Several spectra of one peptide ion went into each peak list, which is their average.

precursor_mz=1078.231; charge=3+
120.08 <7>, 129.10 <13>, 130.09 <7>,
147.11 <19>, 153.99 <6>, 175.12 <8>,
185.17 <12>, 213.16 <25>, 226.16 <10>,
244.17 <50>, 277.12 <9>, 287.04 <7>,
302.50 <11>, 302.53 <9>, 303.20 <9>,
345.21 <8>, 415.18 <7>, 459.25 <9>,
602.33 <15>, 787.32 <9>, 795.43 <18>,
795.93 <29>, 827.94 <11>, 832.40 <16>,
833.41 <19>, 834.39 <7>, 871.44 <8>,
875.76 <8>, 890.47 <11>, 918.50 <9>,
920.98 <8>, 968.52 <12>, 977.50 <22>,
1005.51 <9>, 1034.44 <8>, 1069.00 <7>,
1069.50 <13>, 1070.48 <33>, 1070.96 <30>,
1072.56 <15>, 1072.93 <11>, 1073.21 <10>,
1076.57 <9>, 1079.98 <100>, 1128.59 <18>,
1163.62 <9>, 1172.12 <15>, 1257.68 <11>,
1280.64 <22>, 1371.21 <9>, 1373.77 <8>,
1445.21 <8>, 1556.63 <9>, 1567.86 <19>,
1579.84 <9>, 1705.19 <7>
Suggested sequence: VLLYTDGRPNKPYHGQIGFVSPTAEFTPK - good, 90%
Modified residues: none | Bonds covered: 13 of 28 | Stretches of unproven order: V1-L2, L3-R8, P9-K11, P12-H14, G15-I17, P22-E25
Fragment matches:
120.08 <7> = Imm-F, 129.10 <13> = y1-H2O, 130.09 <7> = y1-NH3,
147.11 <19> = y1, 153.99 <6> = ?, 175.12 <8> = ?,
185.17 <12> = a2, 213.16 <25> = b2, 226.16 <10> = y2-H2O,
244.17 <50> = y2, 277.12 <9> = ?, 287.04 <7> = ?,
302.50 <11> = ?, 302.53 <9> = ?, 303.20 <9> = ?,
345.21 <8> = y3, 415.18 <7> = ?, 459.25 <9> = ?,
602.33 <15> = ?, 787.32 <9> = ?, 795.43 <18> = ?,
795.93 <29> = ?, 827.94 <11> = b14(2+), 832.40 <16> = ?,
833.41 <19> = ?, 834.39 <7> = ?, 871.44 <8> = ?,
875.76 <8> = ?, 890.47 <11> = y8, 918.50 <9> = b8,
920.98 <8> = ?, 968.52 <12> = b17-NH3(2+), 977.50 <22> = y9,
1005.51 <9> = b18(2+), 1034.44 <8> = ?, 1069.00 <7> = ?,
1069.50 <13> = ?, 1070.48 <33> = ?, 1070.96 <30> = ?,
1072.56 <15> = prec-NH3(3+), 1072.93 <11> = ?, 1073.21 <10> = ?,
1076.57 <9> = y10, 1079.98 <100> = ?, 1128.59 <18> = b20(2+),
1163.62 <9> = b21-NH3(2+), 1172.12 <15> = b21(2+), 1257.68 <11> = b11,
1280.64 <22> = y12, 1371.21 <9> = b25(2+), 1373.77 <8> = ?,
1445.21 <8> = y26-H2O(2+), 1556.63 <9> = ?, 1567.86 <19> = ?,
1579.84 <9> = ?, 1705.19 <7> = ?

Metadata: This sample is of Escherichia coli origin. MS/MS fragmentation: HCD.